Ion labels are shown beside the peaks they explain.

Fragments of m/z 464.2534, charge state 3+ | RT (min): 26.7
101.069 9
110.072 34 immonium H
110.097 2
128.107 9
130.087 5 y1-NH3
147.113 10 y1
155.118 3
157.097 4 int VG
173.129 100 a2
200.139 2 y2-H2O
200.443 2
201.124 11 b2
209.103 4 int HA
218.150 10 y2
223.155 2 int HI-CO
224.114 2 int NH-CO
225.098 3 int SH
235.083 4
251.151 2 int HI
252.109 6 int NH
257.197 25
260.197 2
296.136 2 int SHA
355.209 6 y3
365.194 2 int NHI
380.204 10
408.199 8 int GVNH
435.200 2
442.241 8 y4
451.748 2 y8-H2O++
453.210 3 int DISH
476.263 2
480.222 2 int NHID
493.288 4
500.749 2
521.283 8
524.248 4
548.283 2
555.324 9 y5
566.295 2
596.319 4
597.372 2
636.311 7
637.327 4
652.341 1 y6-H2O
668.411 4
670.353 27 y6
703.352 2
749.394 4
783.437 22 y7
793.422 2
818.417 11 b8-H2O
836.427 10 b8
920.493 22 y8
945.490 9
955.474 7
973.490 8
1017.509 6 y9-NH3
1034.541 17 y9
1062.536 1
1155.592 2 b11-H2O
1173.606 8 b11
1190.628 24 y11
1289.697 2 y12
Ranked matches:
* TVGVNHIDISHAK, probability 0.99
Modified residues: none
Monoisotopic mass: 1389.7365 Da
Precursor error: +1.4 ppm
Bond coverage: 11 of 12
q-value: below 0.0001
Observed mass: 1389.738 Da

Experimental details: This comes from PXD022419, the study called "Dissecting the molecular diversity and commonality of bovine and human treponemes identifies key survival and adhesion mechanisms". Sample details: organism: Treponema phagedenis; material: cell pellet. The peptides come from proteins digested with trypsin. Spectra from Q Exactive.